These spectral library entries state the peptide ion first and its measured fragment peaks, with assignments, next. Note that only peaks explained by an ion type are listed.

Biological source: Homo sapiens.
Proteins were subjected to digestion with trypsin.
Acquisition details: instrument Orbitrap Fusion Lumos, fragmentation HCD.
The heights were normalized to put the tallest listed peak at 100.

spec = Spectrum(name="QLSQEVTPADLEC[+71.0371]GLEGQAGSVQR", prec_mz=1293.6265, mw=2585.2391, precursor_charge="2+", data=[(1902.898, 37, "y18 M+1"), (1901.896, 24, "y18"), (1801.852, 100, "y17 M+1"), (1800.851, 76, "y17"), (1784.828, 6, "b16"), (1783.830, 4, "y17-NH3"), (1782.858, 3, "y17-H2O"), (1704.797, 5, "y16 M+1"), (1703.804, 3, "y16"), (1632.766, 9, "y15"), (1517.736, 21, "y14"), (1404.654, 16, "y13"), (1285.120, 18, "parent-NH3²⁺"), (1284.619, 8, "parent-H2O²⁺"), (1275.614, 24, "y12"), (1101.561, 14, "y11"), (1044.542, 4, "y10"), (931.459, 12, "y9"), (900.942, 3, "y17²⁺"), (802.417, 24, "y8"), (786.407, 5, "b7"), (769.381, 11, "b7-NH3"), (768.389, 8, "b7-H2O"), (745.387, 3, "y7"), (685.350, 6, "b6"), (668.334, 3, "b6-NH3"), (667.344, 7, "b6-H2O"), (617.337, 9, "y6"), (586.281, 9, "b5"), (569.260, 19, "b5-NH3"), (568.273, 9, "b5-H2O"), (546.301, 10, "y5"), (526.251, 3, "internal-PADLE"), (489.281, 4, "y4"), (457.238, 3, "b4"), (444.210, 5, "internal-SQEV"), (440.216, 10, "b4-NH3"), (439.233, 4, "b4-H2O"), (402.246, 3, "y3"), (357.178, 5, "internal-QEV"), (345.140, 11, "internal-SQE"), (329.183, 8, "b3"), (312.156, 5, "b3-NH3"), (311.172, 7, "b3-H2O"), (303.178, 8, "y2"), (284.126, 4, "internal-PAD"), (258.108, 8, "internal-QE"), (242.150, 5, "b2"), (216.098, 9, "internal-SQ"), (214.155, 6, "a2"), (198.087, 3, "internal-SQ-H2O"), (175.118, 7, "y1")])
Reliability: 90%

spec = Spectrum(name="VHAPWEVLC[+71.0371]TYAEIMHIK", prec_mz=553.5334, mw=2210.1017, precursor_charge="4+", data=[(1105.566, 54, "y9"), (1004.529, 55, "y8"), (841.465, 60, "y7"), (819.412, 78, "b7"), (770.430, 32, "y6"), (720.348, 100, "b6"), (696.854, 29, "y11²⁺"), (640.313, 84, "y10²⁺"), (591.296, 46, "b5"), (544.278, 32, "y9-H2O²⁺"), (528.294, 41, "y4"), (308.171, 50, "b3"), (296.155, 39, "b5²⁺"), (159.092, 55, "imm W")])
Reliability: 90%